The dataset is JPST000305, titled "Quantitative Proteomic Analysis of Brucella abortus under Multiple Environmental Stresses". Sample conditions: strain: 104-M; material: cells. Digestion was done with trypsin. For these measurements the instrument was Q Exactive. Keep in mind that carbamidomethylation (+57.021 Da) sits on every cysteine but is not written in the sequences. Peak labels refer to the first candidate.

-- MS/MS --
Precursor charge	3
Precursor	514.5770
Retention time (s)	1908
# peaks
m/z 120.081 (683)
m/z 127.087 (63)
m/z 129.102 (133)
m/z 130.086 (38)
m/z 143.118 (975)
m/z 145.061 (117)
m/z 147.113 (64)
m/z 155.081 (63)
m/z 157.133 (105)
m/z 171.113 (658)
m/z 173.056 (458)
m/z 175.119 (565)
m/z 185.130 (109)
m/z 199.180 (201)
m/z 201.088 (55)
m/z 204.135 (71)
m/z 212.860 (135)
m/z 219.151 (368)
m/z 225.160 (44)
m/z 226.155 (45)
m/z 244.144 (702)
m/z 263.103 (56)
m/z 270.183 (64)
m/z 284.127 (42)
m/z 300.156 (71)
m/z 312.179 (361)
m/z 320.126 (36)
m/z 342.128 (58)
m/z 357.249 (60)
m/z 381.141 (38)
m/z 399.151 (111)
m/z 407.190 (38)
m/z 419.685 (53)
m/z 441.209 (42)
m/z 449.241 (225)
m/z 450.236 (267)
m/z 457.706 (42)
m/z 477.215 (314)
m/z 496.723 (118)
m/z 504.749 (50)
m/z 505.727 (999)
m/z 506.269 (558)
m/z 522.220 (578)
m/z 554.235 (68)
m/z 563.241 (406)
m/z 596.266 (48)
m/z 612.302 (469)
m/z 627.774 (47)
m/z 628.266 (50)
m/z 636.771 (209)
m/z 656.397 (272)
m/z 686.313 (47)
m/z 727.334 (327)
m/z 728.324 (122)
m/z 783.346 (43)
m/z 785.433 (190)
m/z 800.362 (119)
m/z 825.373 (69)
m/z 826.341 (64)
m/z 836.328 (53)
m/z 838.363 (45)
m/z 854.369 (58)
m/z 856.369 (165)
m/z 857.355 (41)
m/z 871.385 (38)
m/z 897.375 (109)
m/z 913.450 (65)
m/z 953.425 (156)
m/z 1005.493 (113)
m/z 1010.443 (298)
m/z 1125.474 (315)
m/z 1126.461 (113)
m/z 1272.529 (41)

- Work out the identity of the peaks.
  imm F: 120.081
GP-CO internal: 127.087
a2: 143.118
DG-CO internal: 145.061
GP internal: 155.081
b2: 171.113
DG internal: 173.056
y1: 175.119
FD internal: 263.103
b3: 270.183
GPE internal: 284.127
y2: 312.179
FDG internal: 320.126
PED internal: 342.128
DGPE internal: 399.151
y6-H2O++: 419.685
y3: 449.241
y7++: 477.215
y8-H2O++: 496.723
y8++: 505.727
y9-H2O++: 554.235
y9++: 563.241
y4: 612.302
y10-H2O++: 627.774
y10-NH3++: 628.266
y10++: 636.771
y11++: 686.313
y5: 727.334
y6-H2O: 838.363
y6: 856.369
y7: 953.425
y8: 1010.443
y9: 1125.474
y10: 1272.529

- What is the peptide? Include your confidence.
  {"AVVFDGPEDYHHR": "high, 99%"}